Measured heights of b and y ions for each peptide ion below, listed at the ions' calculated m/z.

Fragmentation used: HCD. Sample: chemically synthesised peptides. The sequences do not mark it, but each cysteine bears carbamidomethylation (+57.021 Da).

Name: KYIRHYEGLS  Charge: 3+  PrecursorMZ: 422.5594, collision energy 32
106.050; I=1.00 y(1)+
110.071; I=0.14 immonium H
219.134; I=0.03 y(2)+
292.166; I=0.03 b(2)+
349.708; I=0.12 b(5)++
405.250; I=0.01 b(3)+
431.240; I=0.20 b(6)++
487.756; I=0.05 y(8)++
495.761; I=0.22 b(7)++
524.272; I=0.79 b(8)++
561.351; I=0.09 b(4)+
580.814; I=0.08 b(9)++
698.410; I=0.15 b(5)+
861.473; I=0.03 b(6)+
990.516; I=0.02 b(7)+
1047.537; I=0.19 b(8)+

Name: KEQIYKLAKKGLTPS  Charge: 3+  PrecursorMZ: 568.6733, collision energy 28
106.050; I=0.02 y(1)+
203.103; I=1.00 y(2)+
258.145; I=0.02 b(2)+
304.150; I=0.06 y(3)+
386.203; I=0.01 b(3)+
401.245; I=0.03 y(8)++
452.269; I=0.06 b(7)++
457.787; I=0.10 y(9)++
487.787; I=0.02 b(8)++
499.287; I=0.04 b(4)+
521.835; I=0.01 y(10)++
551.835; I=0.02 b(9)++
602.351; I=0.03 y(6)+
603.366; I=0.02 y(11)++
615.882; I=0.02 b(10)++
659.908; I=0.03 y(12)++
662.351; I=0.07 b(5)+
700.935; I=0.10 b(12)++
723.938; I=0.15 y(13)++
730.446; I=0.05 y(7)+
751.459; I=0.84 b(13)++
788.459; I=0.27 y(14)++
790.446; I=0.07 b(6)+
801.483; I=0.07 y(8)+
903.530; I=0.01 b(7)+
914.567; I=0.03 y(9)+
974.567; I=0.02 b(8)+

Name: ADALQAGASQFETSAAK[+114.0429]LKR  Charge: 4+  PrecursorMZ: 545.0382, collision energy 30
175.119; I=0.14 y(1)+
187.071; I=0.18 b(2)+
258.108; I=0.31 b(3)+
303.214; I=0.06 y(2)+
365.240; I=0.04 y(5)++
371.193; I=0.10 b(4)+
400.759; I=0.03 y(6)++
416.298; I=0.06 y(3)+
422.238; I=0.04 y(10)+++
444.275; I=0.17 y(7)++
493.935; I=0.04 y(12)+++
494.799; I=0.54 y(8)++
499.251; I=0.15 b(5)+
559.320; I=0.45 y(9)++
570.288; I=0.07 b(6)+
627.310; I=0.10 b(7)+
632.854; I=1.00 y(10)++
658.436; I=0.05 y(4)+
696.883; I=0.16 y(11)++
698.347; I=0.10 b(8)+
729.473; I=0.09 y(5)+
740.399; I=0.39 y(12)++
775.918; I=0.10 y(13)++
800.510; I=0.08 y(6)+
804.429; I=0.26 y(14)++
839.947; I=0.23 y(15)++
887.542; I=0.09 y(7)+
903.977; I=0.05 y(16)++
913.437; I=0.04 b(10)+
988.590; I=0.09 y(8)+
1117.632; I=0.03 y(9)+

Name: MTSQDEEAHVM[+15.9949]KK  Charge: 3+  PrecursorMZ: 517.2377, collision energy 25
147.113; I=0.02 y(1)+
233.095; I=0.21 b(2)+
365.207; I=0.02 y(6)++
422.243; I=0.01 y(3)+
494.250; I=0.03 y(8)++
521.312; I=0.02 y(4)+
551.763; I=0.08 y(9)++
615.793; I=0.07 y(10)++
658.370; I=0.01 y(5)+
659.309; I=1.00 y(11)++
709.833; I=0.70 y(12)++

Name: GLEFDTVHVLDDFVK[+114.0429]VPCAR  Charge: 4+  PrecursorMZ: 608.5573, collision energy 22
171.113; I=0.27 b(2)+
252.123; I=0.03 y(4)++
300.155; I=0.08 b(3)+
301.658; I=0.01 y(5)++
422.727; I=0.08 y(6)++
447.224; I=0.01 b(4)+
472.261; I=0.03 y(7)++
503.239; I=0.30 y(4)+
545.795; I=0.04 y(8)++
557.287; I=0.03 y(13)+++
590.310; I=0.01 y(14)+++
602.308; I=0.11 y(5)+
603.308; I=0.07 y(9)++
610.640; I=0.01 b(15)+++
623.993; I=0.03 y(15)+++
660.822; I=0.02 y(10)++
662.335; I=0.10 y(16)+++
671.320; I=0.01 b(12)++
711.358; I=0.45 y(17)+++
717.364; I=0.02 y(11)++
744.854; I=0.02 b(13)++
754.372; I=1.00 y(18)+++
766.898; I=0.02 y(12)++
794.388; I=0.01 b(14)++
835.428; I=0.02 y(13)++
844.446; I=0.06 y(6)+

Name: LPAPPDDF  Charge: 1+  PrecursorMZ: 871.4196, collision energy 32
211.144; I=0.04 b(2)+
282.181; I=0.02 b(3)+
379.234; I=0.05 b(4)+
493.193; I=0.14 y(4)+
590.246; I=1.00 y(5)+
591.314; I=0.01 b(6)+
661.283; I=0.03 y(6)+
706.341; I=0.01 b(7)+
758.336; I=0.03 y(7)+

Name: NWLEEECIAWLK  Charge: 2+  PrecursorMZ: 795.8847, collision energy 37
147.113; I=0.43 y(1)+
260.197; I=0.58 y(2)+
301.130; I=1.00 b(2)+
414.214; I=0.60 b(3)+
446.276; I=0.69 y(3)+
517.313; I=0.74 y(4)+
543.256; I=0.04 b(4)+
630.397; I=0.17 y(5)+
790.428; I=0.14 y(6)+
801.341; I=0.03 b(6)+
919.471; I=0.12 y(7)+
1048.513; I=0.20 y(8)+
1177.556; I=0.34 y(9)+
1290.640; I=0.26 y(10)+